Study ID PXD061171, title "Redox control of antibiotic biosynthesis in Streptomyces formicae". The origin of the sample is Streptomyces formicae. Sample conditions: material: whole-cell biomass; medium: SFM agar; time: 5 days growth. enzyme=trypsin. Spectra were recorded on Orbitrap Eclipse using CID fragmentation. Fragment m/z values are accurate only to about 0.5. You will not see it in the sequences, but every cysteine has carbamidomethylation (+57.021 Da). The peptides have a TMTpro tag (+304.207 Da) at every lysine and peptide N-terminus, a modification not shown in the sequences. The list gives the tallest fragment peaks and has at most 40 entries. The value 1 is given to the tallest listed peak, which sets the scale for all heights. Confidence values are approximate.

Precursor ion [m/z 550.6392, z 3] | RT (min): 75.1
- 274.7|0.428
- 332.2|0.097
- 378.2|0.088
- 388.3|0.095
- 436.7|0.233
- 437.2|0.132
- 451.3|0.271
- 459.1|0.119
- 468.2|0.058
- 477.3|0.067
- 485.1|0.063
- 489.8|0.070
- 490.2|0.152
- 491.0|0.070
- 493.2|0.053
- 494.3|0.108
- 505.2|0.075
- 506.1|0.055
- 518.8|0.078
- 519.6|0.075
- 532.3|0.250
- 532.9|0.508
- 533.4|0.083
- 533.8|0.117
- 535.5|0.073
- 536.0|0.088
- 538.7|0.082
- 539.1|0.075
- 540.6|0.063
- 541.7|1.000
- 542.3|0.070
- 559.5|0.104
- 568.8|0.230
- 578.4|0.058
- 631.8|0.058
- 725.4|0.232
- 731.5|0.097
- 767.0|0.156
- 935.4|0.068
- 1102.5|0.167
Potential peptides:
- ATTFFDDPK	near certain
Modified residues: only the fixed ones
Formula: C64[13C]14H118N12[15N]4O22
Theoretical neutral mass: 1648.8958 Da
Precursor mass error: +0.0 ppm
Bonds covered: 7 of 8
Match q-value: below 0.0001
Protein: Pyridoxal 5'-phosphate synthase subunit PdxS (pdxS, A0A291Q494)
Observed mass: 1648.896 Da
Stretches of unproven order: A1-T2
Ions assigned: y2++ at 274.7, y1 at 451.3, b5++ at 436.7, b4 at 725.4, b7 at 1102.5, b2-H2O at 459.1, b6++ at 494.3, y3++ at 332.2, b2 at 477.3, b6-H2O++ at 485.1, b3 at 578.4